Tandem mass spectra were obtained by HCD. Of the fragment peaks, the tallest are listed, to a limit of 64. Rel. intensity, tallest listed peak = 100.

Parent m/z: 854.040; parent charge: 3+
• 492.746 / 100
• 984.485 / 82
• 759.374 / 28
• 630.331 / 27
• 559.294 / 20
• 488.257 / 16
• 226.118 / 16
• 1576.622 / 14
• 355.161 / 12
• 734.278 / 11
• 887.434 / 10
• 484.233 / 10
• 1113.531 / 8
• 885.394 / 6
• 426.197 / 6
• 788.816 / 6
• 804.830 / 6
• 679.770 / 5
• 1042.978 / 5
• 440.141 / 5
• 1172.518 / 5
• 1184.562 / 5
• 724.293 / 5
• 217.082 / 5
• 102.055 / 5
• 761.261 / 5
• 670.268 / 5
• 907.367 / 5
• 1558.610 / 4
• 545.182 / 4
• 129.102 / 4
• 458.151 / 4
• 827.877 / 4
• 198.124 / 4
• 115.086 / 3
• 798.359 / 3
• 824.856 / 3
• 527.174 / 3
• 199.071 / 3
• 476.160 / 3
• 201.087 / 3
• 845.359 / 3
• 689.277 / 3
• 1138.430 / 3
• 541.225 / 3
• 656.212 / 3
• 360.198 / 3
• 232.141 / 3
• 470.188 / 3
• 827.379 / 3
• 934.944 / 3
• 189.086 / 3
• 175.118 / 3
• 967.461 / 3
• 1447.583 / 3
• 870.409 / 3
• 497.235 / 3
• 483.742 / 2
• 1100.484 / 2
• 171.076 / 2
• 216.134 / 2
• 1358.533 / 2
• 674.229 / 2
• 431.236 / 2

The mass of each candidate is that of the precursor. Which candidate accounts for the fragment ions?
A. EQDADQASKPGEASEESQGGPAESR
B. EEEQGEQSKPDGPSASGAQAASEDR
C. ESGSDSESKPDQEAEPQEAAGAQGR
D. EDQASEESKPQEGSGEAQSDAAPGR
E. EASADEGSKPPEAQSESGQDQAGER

Result: C, ESGSDSESKPDQEAEPQEAAGAQGR. In terms of matched b and y ions, the counts are 2 for A, 1 for B, 25 for C, 2 for D and 3 for E.

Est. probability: 0.99
Peak labels:
102.055,a1
175.118,y1
189.086,a2
198.124,PQ-CO internal
199.071,b2-H2O
201.087,EA internal
216.134,SK internal
217.082,b2
226.118,PQ internal
232.141,y2
355.161,EPQ internal
360.198,y3
426.197,AEPQ internal
431.236,y4
458.151,b5-H2O
470.188,PDQE internal
476.160,b5
483.742,y10-H2O^2
484.233,y10-NH3^2
488.257,y5
492.746,y10^2
497.235,PQEAA internal
541.225,PDQEA internal
545.182,b6-H2O
559.294,y6
630.331,y7
670.268,PDQEAE internal
674.229,b7-H2O
679.770,b13-H2O^2
724.293,b14^2
759.374,y8
761.261,b8-H2O
788.816,b15^2
827.379,y16^2
827.877,y16^2 isotope
870.409,y9-NH3
887.434,y9
907.367,b9
934.944,y18^2
967.461,y10-NH3
984.485,y10
1042.978,y20^2
1100.484,y21^2
1113.531,y11
1172.518,y23^2
1184.562,y12
1358.533,b13-H2O
1447.583,b14
1558.610,b15-H2O
1576.622,b15